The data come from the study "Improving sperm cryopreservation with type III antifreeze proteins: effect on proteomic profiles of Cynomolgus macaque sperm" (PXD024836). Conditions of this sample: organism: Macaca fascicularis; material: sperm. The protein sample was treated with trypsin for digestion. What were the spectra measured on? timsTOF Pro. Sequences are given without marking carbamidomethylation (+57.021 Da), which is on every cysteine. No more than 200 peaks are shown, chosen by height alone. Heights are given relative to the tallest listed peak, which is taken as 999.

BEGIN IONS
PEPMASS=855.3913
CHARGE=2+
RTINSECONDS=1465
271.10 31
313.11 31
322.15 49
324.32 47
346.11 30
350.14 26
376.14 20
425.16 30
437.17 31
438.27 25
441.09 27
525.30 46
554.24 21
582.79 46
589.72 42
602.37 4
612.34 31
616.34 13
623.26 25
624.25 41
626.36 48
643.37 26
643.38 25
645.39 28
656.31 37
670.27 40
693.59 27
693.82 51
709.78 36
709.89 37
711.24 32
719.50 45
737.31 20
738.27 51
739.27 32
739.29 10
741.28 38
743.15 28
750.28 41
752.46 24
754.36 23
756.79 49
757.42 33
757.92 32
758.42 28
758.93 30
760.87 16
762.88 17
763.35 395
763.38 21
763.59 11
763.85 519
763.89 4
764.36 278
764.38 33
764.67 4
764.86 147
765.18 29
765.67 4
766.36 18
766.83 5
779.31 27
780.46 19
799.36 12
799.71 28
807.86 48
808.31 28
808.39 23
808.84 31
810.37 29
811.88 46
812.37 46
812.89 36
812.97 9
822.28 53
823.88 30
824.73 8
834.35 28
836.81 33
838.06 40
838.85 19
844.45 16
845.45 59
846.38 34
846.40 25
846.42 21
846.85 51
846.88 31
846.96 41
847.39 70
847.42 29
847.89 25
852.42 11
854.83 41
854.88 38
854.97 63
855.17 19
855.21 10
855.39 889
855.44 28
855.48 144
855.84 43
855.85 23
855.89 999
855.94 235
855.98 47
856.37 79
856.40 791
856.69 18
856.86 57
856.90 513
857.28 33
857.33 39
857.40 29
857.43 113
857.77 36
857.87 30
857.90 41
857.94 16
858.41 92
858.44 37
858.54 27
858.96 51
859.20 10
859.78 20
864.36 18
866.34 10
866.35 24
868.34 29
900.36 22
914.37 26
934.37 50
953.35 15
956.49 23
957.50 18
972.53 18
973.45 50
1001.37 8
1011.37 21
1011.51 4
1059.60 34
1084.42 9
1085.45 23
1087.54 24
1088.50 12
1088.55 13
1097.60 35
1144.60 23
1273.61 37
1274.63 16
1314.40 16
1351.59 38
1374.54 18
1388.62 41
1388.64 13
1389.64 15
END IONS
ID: SPHDWDQSNQLQVR
Confidence in the match: 0.99
Molecular formula: C72H108N24O25
Matched intensity: 31%
Backbone bonds with an ion: 9 of 13
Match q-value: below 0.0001
Measured neutral mass: 1708.768 Da
Peptide ends: one end was not made by the enzyme
Residues whose order the peaks leave open: Q10-R14
Interpreted peaks: 855.39 [p(2+)], 763.85 [y12(2+) iso1], 763.35 [y12(2+)], 764.36 [y12(2+) iso2], 764.86 [y12(2+) iso3], 738.27 [b6], 322.15 [b3], 626.36 [y5-NH3], 811.88 [y13(2+)], 589.72 [b10-NH3(2+)], 1273.61 [y10], 757.42 [y6], 739.27 [b6 iso1], 437.17 [b4], 425.16 [b7-NH3(2+)], 758.42 [y6 iso1], 350.14 [PHD internal], 643.38 [y5], 846.40 [p-H2O(2+)], 623.26 [b5], 1087.54 [y9], 866.35 [b7], 754.36 [y12-H2O(2+)], 972.53 [y8], 844.45 [y7], 1389.64 [y11 iso1], 953.35 [b8], 1088.55 [y9 iso1], 1388.64 [y11]